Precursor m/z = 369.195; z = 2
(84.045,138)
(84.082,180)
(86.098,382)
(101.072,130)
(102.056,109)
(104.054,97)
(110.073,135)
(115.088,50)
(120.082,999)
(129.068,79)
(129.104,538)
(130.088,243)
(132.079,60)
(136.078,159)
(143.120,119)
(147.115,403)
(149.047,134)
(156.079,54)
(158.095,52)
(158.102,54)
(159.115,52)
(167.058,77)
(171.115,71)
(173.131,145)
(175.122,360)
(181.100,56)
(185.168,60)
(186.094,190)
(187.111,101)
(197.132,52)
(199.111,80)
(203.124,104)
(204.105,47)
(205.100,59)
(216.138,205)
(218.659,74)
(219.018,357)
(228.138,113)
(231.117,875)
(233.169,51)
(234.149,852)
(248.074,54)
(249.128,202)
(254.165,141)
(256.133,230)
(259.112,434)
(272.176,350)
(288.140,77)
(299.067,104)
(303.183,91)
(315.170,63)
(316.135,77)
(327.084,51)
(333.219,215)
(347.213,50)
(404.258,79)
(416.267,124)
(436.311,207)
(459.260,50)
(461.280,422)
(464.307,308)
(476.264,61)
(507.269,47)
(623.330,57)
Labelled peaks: 84.05 -> imm E-H2O, 84.08 -> imm K-NH3, 102.06 -> a1, 120.08 -> imm F, 129.10 -> y1-H2O, 130.09 -> y1-NH3, 147.12 -> y1, 216.14 -> y2-H2O, 228.14 -> int. GAV, 234.15 -> y2, 249.13 -> a2, 259.11 -> b2-H2O, 315.17 -> int. GAVS, 316.14 -> b3-H2O, 333.22 -> y3, 404.26 -> y4, 461.28 -> y5
Peptide call: EFGAVSK, probability 99%
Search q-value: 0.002 | Protein: U3 small nucleolar RNA-associated protein 15 homolog (Utp15, Q8C7V3) | Species: Mus musculus

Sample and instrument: Sample from Mus musculus. The sample: strain: EGFP-SSC cell line; material: spermatogonial stem cell lysate; time: 48 h differentiation co-culture; extract: biotin-streptavidin peptide pull-down, on-bead digest. Digestion enzyme: trypsin. MS used: Orbitrap Fusion Lumos. Fragments with a clear isotope pattern were recalculated as singly charged ions.